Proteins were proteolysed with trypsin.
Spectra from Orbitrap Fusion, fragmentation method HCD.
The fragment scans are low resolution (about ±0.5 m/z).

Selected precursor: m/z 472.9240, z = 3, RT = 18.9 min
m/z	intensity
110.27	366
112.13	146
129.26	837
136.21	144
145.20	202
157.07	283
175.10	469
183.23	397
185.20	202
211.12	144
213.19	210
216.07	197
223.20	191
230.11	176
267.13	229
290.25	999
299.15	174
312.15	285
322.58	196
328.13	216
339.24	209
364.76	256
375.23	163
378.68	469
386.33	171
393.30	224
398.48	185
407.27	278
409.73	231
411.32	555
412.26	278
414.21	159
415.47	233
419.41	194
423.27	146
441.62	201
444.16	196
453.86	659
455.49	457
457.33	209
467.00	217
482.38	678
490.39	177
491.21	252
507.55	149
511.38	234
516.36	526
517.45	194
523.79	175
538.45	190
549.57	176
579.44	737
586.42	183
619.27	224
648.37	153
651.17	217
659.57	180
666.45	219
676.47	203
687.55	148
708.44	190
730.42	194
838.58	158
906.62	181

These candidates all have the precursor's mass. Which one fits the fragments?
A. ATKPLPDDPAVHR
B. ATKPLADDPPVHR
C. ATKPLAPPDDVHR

ATKPLPDDPAVHR, option A. How many b and y ions does each candidate match? 13 for A, 9 for B and 8 for C.

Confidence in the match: 0.99
Annotation: 110.27: immonium H, 145.20: a(2), 175.10: y(1), 290.25: y(5)²⁺, 312.15: y(2), 393.30: y(3)-H2O, 411.32: y(3), 453.86: y(8)²⁺, 467.00: parent-H2O³⁺, 482.38: y(4), 511.38: b(5), 579.44: y(5), 838.58: b(8), 906.62: y(8)